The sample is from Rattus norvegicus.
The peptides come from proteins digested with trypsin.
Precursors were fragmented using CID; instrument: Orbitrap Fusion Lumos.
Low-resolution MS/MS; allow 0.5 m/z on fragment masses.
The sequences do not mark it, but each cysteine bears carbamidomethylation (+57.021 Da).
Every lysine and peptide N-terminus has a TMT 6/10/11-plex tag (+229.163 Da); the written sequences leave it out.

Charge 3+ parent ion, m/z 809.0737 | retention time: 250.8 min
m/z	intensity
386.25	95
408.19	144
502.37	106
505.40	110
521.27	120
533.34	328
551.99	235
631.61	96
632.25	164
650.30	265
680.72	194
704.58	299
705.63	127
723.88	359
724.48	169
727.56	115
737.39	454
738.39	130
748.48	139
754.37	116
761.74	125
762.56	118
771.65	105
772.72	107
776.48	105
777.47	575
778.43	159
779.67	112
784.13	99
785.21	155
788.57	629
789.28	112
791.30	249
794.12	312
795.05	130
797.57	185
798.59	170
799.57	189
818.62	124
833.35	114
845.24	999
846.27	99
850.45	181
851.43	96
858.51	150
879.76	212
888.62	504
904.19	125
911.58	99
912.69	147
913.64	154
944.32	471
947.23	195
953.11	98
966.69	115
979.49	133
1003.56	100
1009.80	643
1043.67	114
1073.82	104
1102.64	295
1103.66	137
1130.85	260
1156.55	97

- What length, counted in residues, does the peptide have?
  19 residues long.

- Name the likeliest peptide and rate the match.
  GVFPFPEVSQEELSEINQF
Estimated confidence: 99%
Also possible: -

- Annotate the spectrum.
  845.24 = b13(2+), 1009.80 = b16(2+), 788.57 = b12(2+), 777.47 = b5, 888.62 = b14(2+), 944.32 = b15-H2O(2+), 737.39 = y6, 723.88 = b11(2+), 533.34 = b3, 1102.64 = b8, 650.30 = y5, 1130.85 = b18(2+), 850.45 = y7, 778.43 = b5+i, 408.19 = y3, 1103.66 = b8+i, 979.49 = y8, 738.39 = y6+i, 521.27 = y4, 505.40 = a3, 1003.56 = b7, 953.11 = b15(2+), 851.43 = y7+i, 386.25 = b2

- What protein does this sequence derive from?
  Complex I assembly factor ACAD9, mitochondrial (Acad9, B1WC61), residues 56 to 74.